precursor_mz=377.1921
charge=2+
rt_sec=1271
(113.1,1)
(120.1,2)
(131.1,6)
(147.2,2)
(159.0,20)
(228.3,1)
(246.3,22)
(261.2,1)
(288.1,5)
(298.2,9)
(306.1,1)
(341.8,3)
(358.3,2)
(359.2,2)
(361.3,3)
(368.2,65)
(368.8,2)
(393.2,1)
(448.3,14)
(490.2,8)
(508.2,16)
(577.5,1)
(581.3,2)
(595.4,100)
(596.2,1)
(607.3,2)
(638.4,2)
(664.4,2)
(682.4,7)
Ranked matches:
1. ASFSDVK (confidence 99%)
Mods: none
Molecular formula: C33H52N8O12
Monoisotopic mass: 752.3705 Da
Matched intensity: 94%
Backbone bonds with an ion: 6 of 6
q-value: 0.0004
Observed mass: 752.370 Da
Fragment assignments: 131.1 [a2] | 147.2 [y1] | 159.0 [b2] | 246.3 [y2] | 288.1 [b3-H2O] | 298.2 [y5^2] | 341.8 [y6^2] | 361.3 [y3] | 368.2 [precursor-H2O^2] | 393.2 [b4] | 448.3 [y4] | 490.2 [b5-H2O] | 508.2 [b5] | 595.4 [y5] | 596.2 [y5 13C] | 607.3 [b6] | 682.4 [y6]

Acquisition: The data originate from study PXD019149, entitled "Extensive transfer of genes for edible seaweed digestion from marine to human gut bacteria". Material from Bacteroides thetaiotaomicron was analysed. Bacteroides thetaiotaomicron strain 3731 was grown on seaweed-derived carrageenan or galactose as the sole carbon source, in triplicate. Soluble, secreted and membrane proteomes were enriched and analysed by LC-MS/MS to find proteins used in seaweed polysaccharide degradation. Experimental condition: strain: 3731. Proteolytic enzyme: trypsin. Instrument: LTQ Orbitrap Classic; fragmentation: CID. Expect fragment mass errors of up to 0.5 m/z.